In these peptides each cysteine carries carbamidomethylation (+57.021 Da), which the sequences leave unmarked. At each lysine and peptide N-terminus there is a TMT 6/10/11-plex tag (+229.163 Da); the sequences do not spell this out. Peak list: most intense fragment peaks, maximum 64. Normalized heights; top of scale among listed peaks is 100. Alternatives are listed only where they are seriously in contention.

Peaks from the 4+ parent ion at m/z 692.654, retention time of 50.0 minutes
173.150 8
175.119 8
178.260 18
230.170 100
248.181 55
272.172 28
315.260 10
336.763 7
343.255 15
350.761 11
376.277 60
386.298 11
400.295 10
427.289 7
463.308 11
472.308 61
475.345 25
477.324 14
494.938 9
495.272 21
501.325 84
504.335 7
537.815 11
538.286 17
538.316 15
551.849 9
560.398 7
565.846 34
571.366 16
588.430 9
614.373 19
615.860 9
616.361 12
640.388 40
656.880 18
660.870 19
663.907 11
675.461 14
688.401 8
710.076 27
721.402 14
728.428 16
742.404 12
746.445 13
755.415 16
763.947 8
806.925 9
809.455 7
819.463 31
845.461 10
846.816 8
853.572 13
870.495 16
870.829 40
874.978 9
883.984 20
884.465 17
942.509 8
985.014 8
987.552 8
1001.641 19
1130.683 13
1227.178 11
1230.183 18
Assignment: LKVSDEPVEAKEDYTK
Match probability: 99%
Mods: only the fixed ones
Molecular formula: C113[13C]16H211N23[15N]4O38
Calculated monoisotopic mass: 2766.5827 Da
Intensity explained: 52%
Bonds covered: 14 of 15
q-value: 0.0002
Protein match: Ribonuclease H2 subunit B (Rnaseh2b, A0A061IKH0)
Position in protein: 245-260
Observed mass: 2766.587 Da
Order not shown by the fragments: S4-D5
Identified fragments:
230.170: cleaved tag
501.325: b5++
376.277: y1
640.388: y3
565.846: b6++
819.463: y10++
710.076: b13+++
883.984: y11++
1001.641: b5
614.373: b7++
656.880: y7++
884.465: y5
755.415: y4
728.428: b9++
343.255: b1
721.402: y8++
477.324: y2
1130.683: b6
350.761: b2++
663.907: b8++
400.295: b3++
315.260: a1
874.978: y11-H2O++
985.014: y13++
763.947: b10++
688.401: prec-NH3++++

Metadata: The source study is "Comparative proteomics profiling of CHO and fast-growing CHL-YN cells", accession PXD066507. Derived from Cricetulus griseus. Sample conditions: tmt channels: CHO-K1-IgG cells, CHL-YN-IgG cells, lung tissue (triplicates); fraction: 12. Cleavage enzyme: trypsin. Data were collected with HCD fragmentation on Orbitrap Fusion Lumos.